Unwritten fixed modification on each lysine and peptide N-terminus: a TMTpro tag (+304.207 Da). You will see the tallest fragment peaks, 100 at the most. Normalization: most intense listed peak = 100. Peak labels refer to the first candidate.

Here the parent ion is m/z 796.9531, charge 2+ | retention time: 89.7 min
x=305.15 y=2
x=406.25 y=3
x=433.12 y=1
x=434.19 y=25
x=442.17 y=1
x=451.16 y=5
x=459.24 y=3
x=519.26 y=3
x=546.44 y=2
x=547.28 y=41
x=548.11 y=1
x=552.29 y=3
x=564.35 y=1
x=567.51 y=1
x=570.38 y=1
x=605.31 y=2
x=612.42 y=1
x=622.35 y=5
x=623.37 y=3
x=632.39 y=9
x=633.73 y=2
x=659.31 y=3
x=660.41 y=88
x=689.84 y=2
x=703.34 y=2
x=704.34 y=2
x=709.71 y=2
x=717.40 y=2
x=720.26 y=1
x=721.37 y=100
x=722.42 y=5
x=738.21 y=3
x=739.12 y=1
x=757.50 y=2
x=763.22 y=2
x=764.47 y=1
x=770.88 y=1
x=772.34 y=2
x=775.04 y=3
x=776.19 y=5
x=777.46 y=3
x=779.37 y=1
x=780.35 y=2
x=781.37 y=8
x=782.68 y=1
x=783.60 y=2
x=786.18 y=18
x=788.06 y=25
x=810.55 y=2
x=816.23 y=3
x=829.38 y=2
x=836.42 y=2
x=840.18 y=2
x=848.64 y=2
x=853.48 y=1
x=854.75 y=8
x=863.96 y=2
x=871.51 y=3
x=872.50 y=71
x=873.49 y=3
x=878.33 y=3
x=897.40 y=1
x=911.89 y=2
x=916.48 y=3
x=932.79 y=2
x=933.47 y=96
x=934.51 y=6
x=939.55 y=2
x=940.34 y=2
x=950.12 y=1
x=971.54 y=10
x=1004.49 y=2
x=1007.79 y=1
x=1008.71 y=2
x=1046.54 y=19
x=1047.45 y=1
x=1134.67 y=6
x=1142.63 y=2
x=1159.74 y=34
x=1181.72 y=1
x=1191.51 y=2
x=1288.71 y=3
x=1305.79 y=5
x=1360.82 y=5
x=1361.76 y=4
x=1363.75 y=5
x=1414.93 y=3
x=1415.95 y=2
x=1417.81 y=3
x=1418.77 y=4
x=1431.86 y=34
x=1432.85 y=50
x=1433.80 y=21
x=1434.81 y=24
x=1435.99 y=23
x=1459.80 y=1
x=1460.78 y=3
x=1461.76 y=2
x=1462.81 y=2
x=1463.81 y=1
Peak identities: 459.24 y4, 622.35 y5 +Y, 721.37 y6 +V, 836.42 y7 +D, 933.47 y8 +P, 1046.54 y9 +I, 1159.74 y10 +L, 434.19 b1 +E, 547.28 b2 +L, 660.41 b3 +I, 757.50 b4 +P, 872.50 b5 +D, 971.54 b6 +V, 1134.67 b7 +Y, 1305.79 b9 +GN, 1418.77 b10 +L, 605.31 y5-NH3, 916.48 y8-NH3, 1142.63 y10-NH3, 1288.71 b9-NH3, 406.25 a1, 519.26 a2, 632.39 a3, 788.06 p-H2O^2, 548.11 b2+i, 722.42 y6+i, 873.49 b5+i, 934.51 y8+i, 1047.45 y9+i
ID: ELIPDVYGNLR
Confidence: near certain, 99%
Mods: only the fixed ones | Theoretical neutral mass: 1591.8894 Da | Bonds covered: 9 of 10 | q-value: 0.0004 | Organism: Mus musculus | Observed mass: 1591.892 Da

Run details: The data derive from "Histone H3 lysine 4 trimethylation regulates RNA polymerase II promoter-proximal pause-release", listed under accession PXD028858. Source species: Mus musculus. Sample details: strain: E14 embryonic stem cells, DPY30-mAID; material: cells; extract: immunoprecipitate; mixed conditions: vehicle (DMSO) 0 h and auxin 8 h; anti-RNA polymerase II and IgG control pull-downs. The protease used was trypsin. The mass spectrometer used was Orbitrap Fusion Lumos, with CID as the fragmentation method. Fragment masses are of low resolution, good to about 0.5 m/z.